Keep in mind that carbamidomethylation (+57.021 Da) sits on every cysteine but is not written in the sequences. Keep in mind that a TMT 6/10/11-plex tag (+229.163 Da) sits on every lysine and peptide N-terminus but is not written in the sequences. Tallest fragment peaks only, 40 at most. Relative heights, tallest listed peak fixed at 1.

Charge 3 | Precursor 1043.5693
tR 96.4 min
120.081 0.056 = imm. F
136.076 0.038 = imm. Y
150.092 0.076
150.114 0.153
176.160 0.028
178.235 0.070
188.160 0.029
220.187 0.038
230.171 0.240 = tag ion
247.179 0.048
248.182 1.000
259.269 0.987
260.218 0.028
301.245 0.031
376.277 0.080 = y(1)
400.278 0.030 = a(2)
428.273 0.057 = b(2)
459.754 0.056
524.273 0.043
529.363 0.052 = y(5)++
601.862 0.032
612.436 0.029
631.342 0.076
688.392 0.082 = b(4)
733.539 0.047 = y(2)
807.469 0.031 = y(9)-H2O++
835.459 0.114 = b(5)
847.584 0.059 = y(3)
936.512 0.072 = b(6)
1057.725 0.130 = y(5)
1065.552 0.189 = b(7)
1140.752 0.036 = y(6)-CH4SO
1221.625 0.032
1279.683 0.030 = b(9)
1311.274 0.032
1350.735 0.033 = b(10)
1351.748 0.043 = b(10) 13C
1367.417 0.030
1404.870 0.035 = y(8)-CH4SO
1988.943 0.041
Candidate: PTPYFTELTAFYTYM(+15.99)PINKK
P(correct): 99%
Mods: oxidation on M15
Error: -1.7 ppm
Explained intensity: 34%
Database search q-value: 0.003
Protein: Oligopeptide ABC transporter periplasmic oligopeptide-binding protein OppA (oppA, A0A165B611)
Residues: 177-196
Taxon: Bacillus subtilis
Residues whose order the peaks leave open: P1-T2, P3-Y4, L8-T9, F11-M15, P16-I17

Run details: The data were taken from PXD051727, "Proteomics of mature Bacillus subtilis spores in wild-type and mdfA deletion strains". Material from Bacillus subtilis PY79 was analysed. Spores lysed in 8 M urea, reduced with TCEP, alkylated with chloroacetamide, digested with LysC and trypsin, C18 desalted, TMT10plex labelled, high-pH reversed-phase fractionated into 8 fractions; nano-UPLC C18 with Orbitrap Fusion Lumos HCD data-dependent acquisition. Experimental condition: strain: PY79; material: mature spores; extract: high pH reversed-phase peptide fraction; fraction: 8. Enzyme: trypsin.